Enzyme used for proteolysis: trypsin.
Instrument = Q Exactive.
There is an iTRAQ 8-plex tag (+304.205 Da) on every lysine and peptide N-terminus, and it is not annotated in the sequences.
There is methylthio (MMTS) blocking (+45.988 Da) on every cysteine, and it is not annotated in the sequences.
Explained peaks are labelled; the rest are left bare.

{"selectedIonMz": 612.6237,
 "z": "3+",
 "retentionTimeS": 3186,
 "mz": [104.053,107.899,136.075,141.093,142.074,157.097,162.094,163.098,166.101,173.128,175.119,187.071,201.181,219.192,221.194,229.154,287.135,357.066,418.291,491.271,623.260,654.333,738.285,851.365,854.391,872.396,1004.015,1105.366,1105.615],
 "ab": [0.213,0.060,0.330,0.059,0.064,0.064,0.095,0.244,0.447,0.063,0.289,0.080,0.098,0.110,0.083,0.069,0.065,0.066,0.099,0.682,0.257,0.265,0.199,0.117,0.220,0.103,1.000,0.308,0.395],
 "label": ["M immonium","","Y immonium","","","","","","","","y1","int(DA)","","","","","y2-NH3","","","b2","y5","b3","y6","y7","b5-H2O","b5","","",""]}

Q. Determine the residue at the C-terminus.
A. Arginine, R.

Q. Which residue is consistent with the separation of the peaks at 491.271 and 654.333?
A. Observed difference: 163.062. Matching residue: tyrosine (Y). Residue mass: 163.063.

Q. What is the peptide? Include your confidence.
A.
- ADYMSLLDACVER, probability 0.99